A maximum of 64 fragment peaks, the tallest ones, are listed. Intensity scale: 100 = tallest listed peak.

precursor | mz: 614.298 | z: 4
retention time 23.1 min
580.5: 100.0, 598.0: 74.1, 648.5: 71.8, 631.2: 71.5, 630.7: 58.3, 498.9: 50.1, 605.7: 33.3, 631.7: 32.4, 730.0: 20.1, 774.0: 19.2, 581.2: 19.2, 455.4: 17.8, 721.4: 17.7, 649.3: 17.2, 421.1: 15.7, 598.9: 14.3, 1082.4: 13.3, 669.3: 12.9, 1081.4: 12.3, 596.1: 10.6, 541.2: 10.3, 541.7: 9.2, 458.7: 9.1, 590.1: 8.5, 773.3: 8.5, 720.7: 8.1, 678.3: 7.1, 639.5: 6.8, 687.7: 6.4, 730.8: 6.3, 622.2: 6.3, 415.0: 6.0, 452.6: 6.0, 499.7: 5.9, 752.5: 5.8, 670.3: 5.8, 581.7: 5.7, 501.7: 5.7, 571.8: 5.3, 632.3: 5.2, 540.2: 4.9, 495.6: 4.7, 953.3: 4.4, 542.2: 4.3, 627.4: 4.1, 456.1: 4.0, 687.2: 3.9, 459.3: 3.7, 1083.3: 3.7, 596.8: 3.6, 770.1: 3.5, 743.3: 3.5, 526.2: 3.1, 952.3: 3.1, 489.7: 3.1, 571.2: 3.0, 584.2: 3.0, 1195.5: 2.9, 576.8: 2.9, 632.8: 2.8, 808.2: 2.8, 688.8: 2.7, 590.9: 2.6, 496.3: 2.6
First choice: KTFYEPGEEITYSCKPGYVSR
Match probability: 99%
Mods: none
Share of listed intensity explained: 58%
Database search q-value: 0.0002
From protein: Beta-2-glycoprotein 1 (APOH, P02749)
Residues: 38-58
Species: Homo sapiens
Observed mass: 2453.163 Da
Cleavage: one end was not made by the enzyme
Fragment assignments: 581.2 y5, 455.4 y8^2, 498.9 y9^2, 580.5 y10^2, 631.2 y11^2, 421.1 y11^3, 458.7 y12^3, 596.1 y16^3, 540.2 b4, 669.3 b5, 952.3 b8, 1081.4 b9, 541.2 b9^2, 598.0 b10^2, 648.5 b11^2, 730.0 b12^2, 773.3 b13^2, 720.7 b12-18^2, 670.3 b5 M+1

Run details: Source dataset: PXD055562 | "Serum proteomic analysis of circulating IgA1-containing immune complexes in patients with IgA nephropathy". The sample analysed here came from Homo sapiens. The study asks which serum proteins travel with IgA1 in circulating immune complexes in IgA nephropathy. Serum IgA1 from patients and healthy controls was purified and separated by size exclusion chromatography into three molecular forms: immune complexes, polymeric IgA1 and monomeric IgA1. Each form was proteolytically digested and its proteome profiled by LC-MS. Digestion was done with trypsin. Instrument = LTQ Orbitrap Velos. Expect fragment mass errors of up to 0.5 m/z.